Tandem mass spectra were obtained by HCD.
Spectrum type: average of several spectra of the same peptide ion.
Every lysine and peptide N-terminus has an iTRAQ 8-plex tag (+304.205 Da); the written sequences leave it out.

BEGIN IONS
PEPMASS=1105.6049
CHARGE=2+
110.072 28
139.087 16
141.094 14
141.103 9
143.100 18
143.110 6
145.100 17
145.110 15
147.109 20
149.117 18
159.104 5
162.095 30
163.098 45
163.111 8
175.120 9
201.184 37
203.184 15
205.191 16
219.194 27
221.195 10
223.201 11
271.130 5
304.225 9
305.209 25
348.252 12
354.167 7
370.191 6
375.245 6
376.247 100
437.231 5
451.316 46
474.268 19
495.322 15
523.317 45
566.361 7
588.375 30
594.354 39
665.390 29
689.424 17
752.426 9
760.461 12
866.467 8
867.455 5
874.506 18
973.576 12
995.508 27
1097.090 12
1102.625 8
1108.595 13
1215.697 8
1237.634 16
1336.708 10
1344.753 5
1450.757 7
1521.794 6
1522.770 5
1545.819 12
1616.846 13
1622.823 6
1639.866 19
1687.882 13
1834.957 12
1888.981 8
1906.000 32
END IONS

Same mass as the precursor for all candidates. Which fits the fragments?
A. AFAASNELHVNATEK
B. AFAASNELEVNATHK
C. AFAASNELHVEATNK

AFAASNELEVNATHK, listed as B.

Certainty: almost certain
Ion assignments: b1 376.25 | y1 451.32 | b2 523.32 | b3 594.35 | y2 588.38 | b4 665.39 | H immonium 110.07 | b7 995.51 | tag ion 305.21 | y5 874.51 | y3 689.42 | b9 1237.63 | a2 495.32 | y12 1616.85 | b8 1108.60 | y13 1687.88 | y14 1834.96 | y4 760.46 | p-NH3++ 1097.09 | y6 973.58 | a1 348.25 | y11 1545.82 | b10 1336.71 | b5 752.43 | y7 1102.63 | b6 866.47 | y8 1215.70 | a3 566.36 | b11 1450.76 | b12 1521.79 | b13 1622.82 | y9 1344.75